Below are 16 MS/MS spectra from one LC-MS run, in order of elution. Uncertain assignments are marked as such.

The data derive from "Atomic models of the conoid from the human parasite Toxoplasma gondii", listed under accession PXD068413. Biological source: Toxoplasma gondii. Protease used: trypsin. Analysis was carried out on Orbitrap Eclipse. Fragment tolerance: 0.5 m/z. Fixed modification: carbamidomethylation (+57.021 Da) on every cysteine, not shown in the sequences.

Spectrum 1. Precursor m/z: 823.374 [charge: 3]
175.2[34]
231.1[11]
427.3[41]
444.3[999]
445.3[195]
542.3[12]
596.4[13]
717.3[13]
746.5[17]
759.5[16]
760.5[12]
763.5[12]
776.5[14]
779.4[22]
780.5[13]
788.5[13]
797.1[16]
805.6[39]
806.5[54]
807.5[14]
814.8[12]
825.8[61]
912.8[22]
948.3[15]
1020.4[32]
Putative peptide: TEAQGSAGSSPTQGHASHSVEETGR
Reliability: 75%
Annotation:
m/z 175.2: y1
m/z 912.8: y18++
m/z 1020.4: y21++
m/z 444.3: y4-H2O
m/z 445.3: y4-H2O isotope

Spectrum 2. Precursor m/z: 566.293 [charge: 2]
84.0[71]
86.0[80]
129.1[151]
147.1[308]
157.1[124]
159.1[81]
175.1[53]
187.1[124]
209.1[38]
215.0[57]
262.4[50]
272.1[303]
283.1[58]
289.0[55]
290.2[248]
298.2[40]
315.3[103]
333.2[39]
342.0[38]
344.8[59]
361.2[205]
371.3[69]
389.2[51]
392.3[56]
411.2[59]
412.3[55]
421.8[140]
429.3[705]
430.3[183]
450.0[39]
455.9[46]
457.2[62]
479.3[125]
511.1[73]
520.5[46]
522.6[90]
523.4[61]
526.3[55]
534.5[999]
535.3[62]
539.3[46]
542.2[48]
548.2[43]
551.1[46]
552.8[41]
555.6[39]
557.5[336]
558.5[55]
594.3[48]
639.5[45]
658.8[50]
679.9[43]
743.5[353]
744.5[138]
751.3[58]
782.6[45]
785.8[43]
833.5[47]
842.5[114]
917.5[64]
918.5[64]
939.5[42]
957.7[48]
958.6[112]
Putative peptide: SSDVWKPGQK
Reliability: 99%
Modified residues: none
Annotation:
m/z 429.3: y4
m/z 743.5: y6
m/z 842.5: y7
m/z 421.8: y7++
m/z 479.3: y8++
m/z 175.1: b2
m/z 290.2: b3
m/z 389.2: b4
m/z 129.1: y1-H2O
m/z 315.3: y3-NH3
m/z 411.2: y4-H2O
m/z 939.5: y8-H2O
m/z 157.1: b2-H2O
m/z 272.1: b3-H2O
m/z 371.3: b4-H2O
m/z 361.2: a4
m/z 147.1: a2 or y1
m/z 159.1: imm. W
m/z 430.3: y4 isotope
m/z 744.5: y6 isotope

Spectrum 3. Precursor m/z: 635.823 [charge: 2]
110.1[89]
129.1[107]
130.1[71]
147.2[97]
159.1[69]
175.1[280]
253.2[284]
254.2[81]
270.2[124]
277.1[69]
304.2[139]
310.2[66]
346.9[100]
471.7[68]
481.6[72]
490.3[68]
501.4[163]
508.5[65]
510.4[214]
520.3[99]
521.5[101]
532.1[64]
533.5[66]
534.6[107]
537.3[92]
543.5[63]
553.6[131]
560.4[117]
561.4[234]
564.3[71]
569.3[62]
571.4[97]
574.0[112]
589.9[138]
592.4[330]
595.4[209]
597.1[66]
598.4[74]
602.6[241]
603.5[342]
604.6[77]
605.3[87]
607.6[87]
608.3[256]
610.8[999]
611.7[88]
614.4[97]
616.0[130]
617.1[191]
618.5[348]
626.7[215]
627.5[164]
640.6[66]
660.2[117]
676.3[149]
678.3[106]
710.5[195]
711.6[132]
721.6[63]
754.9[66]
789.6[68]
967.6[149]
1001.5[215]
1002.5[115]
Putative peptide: LRPLDDQEER
Reliability: 70%
Annotation:
m/z 175.1: y1
m/z 304.2: y2
m/z 561.4: y4
m/z 676.3: y5
m/z 1001.5: y8
m/z 501.4: y8++
m/z 270.2: b2
m/z 595.4: b5
m/z 710.5: b6
m/z 967.6: b8
m/z 253.2: b2-NH3
m/z 1002.5: y8 isotope

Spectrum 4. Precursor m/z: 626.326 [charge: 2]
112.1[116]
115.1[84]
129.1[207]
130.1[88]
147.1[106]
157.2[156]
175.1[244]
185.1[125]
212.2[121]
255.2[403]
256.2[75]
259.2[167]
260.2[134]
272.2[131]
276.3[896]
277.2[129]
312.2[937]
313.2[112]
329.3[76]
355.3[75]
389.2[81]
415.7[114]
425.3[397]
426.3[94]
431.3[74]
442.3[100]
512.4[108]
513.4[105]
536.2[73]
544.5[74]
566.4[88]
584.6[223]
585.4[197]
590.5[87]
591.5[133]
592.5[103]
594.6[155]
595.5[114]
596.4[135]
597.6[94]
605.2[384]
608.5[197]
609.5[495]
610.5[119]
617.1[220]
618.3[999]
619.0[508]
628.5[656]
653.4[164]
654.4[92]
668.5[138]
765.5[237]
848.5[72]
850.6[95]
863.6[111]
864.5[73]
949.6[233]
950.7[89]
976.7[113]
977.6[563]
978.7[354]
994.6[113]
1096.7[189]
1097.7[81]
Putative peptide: no peptide assigned

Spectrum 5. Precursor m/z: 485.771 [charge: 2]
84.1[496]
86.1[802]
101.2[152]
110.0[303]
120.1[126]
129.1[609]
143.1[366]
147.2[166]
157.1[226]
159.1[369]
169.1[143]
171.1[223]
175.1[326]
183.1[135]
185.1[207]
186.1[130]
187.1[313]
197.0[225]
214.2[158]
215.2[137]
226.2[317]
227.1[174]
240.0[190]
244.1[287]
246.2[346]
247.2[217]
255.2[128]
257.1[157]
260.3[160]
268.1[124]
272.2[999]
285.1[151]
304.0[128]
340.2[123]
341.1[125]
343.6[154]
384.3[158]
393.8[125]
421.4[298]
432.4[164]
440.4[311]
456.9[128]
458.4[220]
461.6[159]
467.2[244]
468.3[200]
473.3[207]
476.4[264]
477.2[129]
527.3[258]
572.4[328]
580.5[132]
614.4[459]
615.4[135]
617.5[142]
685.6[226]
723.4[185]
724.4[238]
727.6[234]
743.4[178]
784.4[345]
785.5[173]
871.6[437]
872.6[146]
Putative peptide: VSGLSSPAPR
Reliability: 99%
Modified residues: none
Annotation:
m/z 175.1: y1
m/z 272.2: y2
m/z 440.4: y4
m/z 527.3: y5
m/z 614.4: y6
m/z 784.4: y8
m/z 871.6: y9
m/z 187.1: b2
m/z 244.1: b3
m/z 157.1: y1-H2O
m/z 169.1: b2-H2O
m/z 226.2: b3-H2O
m/z 159.1: a2
m/z 86.1: imm. L/I
m/z 615.4: y6 isotope
m/z 785.5: y8 isotope
m/z 872.6: y9 isotope

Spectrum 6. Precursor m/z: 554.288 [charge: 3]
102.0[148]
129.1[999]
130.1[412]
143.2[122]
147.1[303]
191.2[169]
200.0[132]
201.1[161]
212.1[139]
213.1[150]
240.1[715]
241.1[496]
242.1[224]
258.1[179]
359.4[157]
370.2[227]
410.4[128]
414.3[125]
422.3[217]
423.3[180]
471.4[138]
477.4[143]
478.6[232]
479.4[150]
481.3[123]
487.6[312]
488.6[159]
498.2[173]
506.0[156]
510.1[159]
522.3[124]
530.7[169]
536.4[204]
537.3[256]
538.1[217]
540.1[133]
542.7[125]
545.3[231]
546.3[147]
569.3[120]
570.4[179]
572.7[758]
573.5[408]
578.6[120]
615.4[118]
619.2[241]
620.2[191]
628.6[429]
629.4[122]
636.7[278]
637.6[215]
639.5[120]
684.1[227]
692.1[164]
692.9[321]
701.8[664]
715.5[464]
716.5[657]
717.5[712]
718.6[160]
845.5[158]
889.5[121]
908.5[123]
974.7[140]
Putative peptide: no confident match

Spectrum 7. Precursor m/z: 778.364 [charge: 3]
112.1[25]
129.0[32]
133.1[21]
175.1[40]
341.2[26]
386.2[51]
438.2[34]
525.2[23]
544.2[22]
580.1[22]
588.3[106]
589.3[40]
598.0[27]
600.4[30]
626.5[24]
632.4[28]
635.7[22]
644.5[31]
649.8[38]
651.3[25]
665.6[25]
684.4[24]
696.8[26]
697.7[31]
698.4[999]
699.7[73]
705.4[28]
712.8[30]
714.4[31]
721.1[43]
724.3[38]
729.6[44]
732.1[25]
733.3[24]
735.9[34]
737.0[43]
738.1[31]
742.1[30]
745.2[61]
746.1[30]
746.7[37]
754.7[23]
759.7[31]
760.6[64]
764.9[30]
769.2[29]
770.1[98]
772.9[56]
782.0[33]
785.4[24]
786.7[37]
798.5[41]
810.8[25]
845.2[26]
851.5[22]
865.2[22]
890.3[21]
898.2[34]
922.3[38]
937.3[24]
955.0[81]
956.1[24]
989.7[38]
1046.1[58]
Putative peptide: no peptide assigned

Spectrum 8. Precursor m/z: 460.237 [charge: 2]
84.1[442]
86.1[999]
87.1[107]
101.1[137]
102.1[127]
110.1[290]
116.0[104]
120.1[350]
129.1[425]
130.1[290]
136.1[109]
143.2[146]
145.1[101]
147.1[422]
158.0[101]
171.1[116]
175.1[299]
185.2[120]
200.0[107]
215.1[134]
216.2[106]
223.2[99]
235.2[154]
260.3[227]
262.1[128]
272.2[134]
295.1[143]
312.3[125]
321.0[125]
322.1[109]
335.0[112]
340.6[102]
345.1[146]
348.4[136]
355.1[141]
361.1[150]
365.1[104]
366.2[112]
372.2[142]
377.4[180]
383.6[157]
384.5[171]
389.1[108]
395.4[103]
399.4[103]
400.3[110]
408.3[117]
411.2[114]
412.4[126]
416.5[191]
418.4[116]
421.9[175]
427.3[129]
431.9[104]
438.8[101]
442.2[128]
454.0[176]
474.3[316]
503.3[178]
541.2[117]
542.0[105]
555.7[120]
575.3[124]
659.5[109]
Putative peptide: ALCTEVAR
Reliability: 60%
Annotation:
m/z 175.1: y1
m/z 474.3: y4
m/z 185.2: b2
m/z 345.1: b3 or y3
m/z 575.3: y5 or b5
m/z 86.1: imm. L/I

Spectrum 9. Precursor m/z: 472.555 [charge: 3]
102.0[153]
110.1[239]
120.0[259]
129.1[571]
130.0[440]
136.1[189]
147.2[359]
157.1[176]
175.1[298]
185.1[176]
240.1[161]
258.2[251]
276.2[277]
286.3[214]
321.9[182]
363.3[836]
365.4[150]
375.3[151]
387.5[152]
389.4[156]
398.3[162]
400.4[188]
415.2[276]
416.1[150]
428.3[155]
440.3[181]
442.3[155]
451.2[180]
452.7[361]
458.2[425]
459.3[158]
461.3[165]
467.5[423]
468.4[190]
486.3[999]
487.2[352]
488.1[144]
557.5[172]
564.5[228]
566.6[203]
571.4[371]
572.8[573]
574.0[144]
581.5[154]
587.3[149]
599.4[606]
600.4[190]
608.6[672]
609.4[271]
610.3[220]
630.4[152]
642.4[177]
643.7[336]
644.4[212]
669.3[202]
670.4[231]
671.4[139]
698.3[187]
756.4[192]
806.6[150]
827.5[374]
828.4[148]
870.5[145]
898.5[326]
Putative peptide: no reliable match

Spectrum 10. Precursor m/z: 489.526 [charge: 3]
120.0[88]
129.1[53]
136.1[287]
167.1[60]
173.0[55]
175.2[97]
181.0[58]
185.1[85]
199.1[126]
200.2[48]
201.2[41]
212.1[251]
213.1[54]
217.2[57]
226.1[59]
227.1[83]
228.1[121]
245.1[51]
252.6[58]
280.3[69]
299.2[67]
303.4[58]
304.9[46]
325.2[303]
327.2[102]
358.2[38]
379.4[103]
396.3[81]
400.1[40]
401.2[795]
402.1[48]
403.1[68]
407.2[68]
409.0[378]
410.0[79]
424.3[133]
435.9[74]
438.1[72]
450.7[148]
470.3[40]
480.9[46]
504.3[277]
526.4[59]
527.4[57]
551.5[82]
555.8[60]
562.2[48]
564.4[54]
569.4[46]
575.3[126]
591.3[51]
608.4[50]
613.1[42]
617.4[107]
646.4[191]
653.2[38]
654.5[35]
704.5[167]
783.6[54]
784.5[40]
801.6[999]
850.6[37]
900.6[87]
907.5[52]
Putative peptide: not identified

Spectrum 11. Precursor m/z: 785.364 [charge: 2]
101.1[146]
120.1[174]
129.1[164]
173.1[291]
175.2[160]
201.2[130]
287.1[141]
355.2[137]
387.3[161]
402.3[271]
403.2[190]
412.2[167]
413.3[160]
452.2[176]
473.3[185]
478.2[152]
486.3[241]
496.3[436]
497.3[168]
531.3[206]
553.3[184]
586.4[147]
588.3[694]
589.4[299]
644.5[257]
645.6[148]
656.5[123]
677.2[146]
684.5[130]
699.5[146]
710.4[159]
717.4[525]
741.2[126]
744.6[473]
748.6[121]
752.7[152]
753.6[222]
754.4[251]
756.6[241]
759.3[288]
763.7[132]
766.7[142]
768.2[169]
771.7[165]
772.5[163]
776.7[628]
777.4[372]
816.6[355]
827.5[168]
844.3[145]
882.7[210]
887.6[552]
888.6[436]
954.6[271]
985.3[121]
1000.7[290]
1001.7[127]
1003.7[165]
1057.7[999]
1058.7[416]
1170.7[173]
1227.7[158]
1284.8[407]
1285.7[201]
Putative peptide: QSGFM[Oxidation]DEDGTVLVR
Reliability: 95%
Modified residues: oxidation on M5
Annotation:
m/z 175.2: y1
m/z 387.3: y3
m/z 486.3: y4
m/z 644.5: y6
m/z 759.3: y7
m/z 1003.7: y9
m/z 402.3: b4-H2O
m/z 101.1: a1
m/z 776.7: prec-H2O++
m/z 120.1: imm. F

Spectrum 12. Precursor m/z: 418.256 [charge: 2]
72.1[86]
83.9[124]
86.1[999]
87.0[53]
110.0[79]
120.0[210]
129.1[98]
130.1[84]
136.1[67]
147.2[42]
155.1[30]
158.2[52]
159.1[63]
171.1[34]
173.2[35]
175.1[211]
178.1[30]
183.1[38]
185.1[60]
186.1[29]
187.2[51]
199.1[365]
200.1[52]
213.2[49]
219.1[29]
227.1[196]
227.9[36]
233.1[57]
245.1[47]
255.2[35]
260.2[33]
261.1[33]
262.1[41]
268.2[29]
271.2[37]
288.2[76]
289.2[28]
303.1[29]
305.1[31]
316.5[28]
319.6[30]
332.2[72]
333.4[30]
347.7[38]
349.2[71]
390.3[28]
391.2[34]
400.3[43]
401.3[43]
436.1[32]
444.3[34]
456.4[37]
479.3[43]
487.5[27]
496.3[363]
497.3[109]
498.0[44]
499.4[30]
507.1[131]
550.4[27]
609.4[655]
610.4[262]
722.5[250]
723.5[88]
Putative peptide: ILIFSSR
Reliability: 65%
Next best: LLLFSSR - 30%
Leucine and isoleucine cannot be told apart here.
Annotation (best match):
m/z 175.1: y1
m/z 262.1: y2
m/z 349.2: y3
m/z 496.3: y4
m/z 609.4: y5
m/z 722.5: y6
m/z 227.1: b2
m/z 487.5: b4
m/z 158.2: y1-NH3
m/z 245.1: y2-NH3
m/z 332.2: y3-NH3
m/z 199.1: a2
m/z 120.0: imm. F
m/z 497.3: y4 isotope
m/z 610.4: y5 isotope
m/z 723.5: y6 isotope

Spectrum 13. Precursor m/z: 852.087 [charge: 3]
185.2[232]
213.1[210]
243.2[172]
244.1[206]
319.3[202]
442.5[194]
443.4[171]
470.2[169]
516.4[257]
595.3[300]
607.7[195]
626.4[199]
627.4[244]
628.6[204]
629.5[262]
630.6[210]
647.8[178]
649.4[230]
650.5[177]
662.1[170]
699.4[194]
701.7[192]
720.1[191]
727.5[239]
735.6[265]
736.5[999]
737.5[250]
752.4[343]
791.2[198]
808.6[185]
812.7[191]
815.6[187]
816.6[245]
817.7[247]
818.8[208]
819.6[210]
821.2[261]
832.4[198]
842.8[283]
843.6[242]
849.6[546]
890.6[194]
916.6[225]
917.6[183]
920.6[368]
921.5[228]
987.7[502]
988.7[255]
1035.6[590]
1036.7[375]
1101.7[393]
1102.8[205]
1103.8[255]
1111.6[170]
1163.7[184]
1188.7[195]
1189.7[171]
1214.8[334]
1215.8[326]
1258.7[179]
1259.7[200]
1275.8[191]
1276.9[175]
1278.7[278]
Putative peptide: no confident match

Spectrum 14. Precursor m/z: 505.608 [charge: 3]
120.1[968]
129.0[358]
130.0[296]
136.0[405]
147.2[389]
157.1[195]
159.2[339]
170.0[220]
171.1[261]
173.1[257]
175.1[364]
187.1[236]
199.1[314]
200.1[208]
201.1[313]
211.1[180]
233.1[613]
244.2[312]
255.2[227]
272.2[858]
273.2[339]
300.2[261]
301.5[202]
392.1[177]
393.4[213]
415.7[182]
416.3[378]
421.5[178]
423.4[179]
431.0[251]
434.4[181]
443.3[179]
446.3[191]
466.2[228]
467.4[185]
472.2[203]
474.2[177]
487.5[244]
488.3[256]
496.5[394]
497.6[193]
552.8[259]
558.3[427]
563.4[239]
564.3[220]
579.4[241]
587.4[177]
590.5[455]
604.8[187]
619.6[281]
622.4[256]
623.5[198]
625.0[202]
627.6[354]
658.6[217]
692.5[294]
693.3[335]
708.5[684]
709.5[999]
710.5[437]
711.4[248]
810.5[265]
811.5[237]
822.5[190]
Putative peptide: not identified

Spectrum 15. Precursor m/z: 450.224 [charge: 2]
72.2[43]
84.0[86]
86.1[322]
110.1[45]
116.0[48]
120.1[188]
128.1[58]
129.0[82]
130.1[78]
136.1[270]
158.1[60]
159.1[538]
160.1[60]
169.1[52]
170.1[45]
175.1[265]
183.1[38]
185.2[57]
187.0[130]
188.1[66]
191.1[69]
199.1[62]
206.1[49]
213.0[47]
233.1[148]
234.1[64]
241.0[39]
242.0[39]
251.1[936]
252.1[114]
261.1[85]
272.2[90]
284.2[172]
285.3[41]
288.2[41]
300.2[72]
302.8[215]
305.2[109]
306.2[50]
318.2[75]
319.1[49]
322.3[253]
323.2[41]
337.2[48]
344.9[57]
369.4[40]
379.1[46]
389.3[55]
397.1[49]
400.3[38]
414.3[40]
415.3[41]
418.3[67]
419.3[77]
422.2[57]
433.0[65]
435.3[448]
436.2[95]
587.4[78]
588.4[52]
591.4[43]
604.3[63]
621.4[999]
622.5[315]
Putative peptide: not identified

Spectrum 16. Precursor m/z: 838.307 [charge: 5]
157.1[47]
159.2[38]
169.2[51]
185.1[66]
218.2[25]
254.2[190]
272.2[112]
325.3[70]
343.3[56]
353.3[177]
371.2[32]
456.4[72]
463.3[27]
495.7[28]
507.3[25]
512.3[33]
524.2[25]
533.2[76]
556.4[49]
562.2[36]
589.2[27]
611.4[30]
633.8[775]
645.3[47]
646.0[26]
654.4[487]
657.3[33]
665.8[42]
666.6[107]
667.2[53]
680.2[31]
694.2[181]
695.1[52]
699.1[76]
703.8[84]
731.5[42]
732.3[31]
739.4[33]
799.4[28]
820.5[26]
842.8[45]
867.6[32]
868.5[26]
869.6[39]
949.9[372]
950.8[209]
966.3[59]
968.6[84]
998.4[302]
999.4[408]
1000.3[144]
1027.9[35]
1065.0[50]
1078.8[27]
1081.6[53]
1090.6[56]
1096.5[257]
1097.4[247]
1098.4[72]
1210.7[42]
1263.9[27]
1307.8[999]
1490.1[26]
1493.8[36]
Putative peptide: no confident match